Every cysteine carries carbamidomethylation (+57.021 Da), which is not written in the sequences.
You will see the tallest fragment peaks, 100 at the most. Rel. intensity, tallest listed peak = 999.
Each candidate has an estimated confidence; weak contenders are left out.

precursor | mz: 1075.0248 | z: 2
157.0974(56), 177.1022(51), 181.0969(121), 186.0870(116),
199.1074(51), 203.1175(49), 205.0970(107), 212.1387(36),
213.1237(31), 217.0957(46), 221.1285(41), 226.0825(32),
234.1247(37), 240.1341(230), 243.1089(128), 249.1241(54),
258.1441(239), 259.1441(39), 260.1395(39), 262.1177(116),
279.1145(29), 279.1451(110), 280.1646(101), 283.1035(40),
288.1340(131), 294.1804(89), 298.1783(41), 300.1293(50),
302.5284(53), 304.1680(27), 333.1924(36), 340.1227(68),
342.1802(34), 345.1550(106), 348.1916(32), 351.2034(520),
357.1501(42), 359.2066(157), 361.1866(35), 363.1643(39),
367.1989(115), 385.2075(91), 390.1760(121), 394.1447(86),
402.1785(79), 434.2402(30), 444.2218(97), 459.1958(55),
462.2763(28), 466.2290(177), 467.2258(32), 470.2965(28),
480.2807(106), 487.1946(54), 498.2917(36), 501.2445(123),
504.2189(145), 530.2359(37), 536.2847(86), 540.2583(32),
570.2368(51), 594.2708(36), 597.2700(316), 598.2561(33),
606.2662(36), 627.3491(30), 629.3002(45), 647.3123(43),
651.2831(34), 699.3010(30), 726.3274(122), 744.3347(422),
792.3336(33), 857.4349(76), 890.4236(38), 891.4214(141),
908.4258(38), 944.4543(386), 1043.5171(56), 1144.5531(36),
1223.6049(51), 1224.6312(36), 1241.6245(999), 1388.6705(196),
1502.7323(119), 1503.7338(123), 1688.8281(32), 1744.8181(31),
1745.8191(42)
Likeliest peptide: VGTFGGQNFPTVSIFMDGFK [0.99]
Theoretical neutral mass: 2148.0350 Da | Precursor mass error: +0.0 ppm | Bond coverage: 15 of 19 | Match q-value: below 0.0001 | Order not shown by the fragments: V1-G2, G5-Q7, F19-K20
Labelled peaks: 294.1804 y2, 351.2034 y3, 466.2290 y4, 597.2700 y5, 744.3347 y6, 857.4349 y7, 944.4543 y8, 1043.5171 y9, 1144.5531 y10, 1241.6245 y11, 1388.6705 y12, 1502.7323 y13, 1744.8181 y16, 157.0974 b2, 258.1441 b3, 647.3123 b7, 908.4258 b9, 333.1924 y3-18, 726.3274 y6-18, 1223.6049 y11-18, 240.1341 b3-18, 444.2218 b5-18, 501.2445 b6-18, 629.3002 b7-18, 890.4236 b9-18, 177.1022 internal FG-28, 181.0969 internal PT-18, 186.0870 internal GQ, 199.1074 internal PT, 205.0970 internal FG, 221.1285 internal TF-28, 234.1247 internal NF-28, 243.1089 internal QN, 249.1241 internal TF, 262.1177 internal NF, 279.1145 internal FM, 280.1646 internal PTV-18, 298.1783 internal PTV, 300.1293 internal GQN, 348.1916 internal SIF, 357.1501 internal GGQN, 363.1643 internal GTFG, 385.2075 internal PTVS, 390.1760 internal QNF, 394.1447 internal FMD, 498.2917 internal PTVSI, 1503.7338 y13+i, 1745.8191 y16+i

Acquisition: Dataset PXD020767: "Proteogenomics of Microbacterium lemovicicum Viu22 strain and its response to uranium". The sample under study is from Microbacterium sp. LEw-1055. Conditions of this sample: strain: Viu22. The protease here was trypsin. The experiment used Q Exactive HF as its mass spectrometer.